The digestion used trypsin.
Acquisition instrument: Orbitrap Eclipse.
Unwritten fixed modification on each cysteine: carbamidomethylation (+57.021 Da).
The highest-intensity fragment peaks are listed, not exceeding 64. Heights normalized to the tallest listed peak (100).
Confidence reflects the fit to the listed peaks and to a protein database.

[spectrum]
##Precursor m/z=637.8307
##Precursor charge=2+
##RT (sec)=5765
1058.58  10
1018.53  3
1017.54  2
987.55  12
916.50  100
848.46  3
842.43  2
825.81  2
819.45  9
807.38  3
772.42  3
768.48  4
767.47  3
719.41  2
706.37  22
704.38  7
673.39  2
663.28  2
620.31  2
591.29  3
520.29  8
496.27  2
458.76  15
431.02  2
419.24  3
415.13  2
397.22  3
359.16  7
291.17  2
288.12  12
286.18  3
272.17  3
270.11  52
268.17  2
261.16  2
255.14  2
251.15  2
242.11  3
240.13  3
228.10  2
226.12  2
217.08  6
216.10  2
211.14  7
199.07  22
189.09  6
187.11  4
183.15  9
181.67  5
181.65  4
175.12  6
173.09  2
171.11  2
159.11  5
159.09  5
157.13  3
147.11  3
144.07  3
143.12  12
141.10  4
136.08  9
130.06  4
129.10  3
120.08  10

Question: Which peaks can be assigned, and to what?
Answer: 175.12 = y1 +R, 272.17 = y2 +P, 419.24 = y3 +F, 520.29 = y4 +T, 706.37 = y5 +W, 819.45 = y6 +L, 916.50 = y7 +P, 458.76 = y7 2+, 987.55 = y8 +A, 1058.58 = y9 +A, 217.08 = b2 +DT, 288.12 = b3 +A, 359.16 = b4 +A, 255.14 = y2-NH3, 199.07 = b2-H2O, 270.11 = b3-H2O, 189.09 = a2, 173.09 = int. TA, 183.15 = int. PL-CO, 211.14 = int. PL, 240.13 = int. AAP, 120.08 = F immonium, 159.09 = W immonium

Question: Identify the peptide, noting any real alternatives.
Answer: DTAAPLWTFPR
Posterior probability: 0.99
Other candidates: -

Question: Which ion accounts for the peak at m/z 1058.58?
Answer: The peak at m/z 1058.58 belongs to y9, i.e. the last 9 residues (AAPLWTFPR), charge 1+.

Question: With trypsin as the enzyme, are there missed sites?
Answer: None present.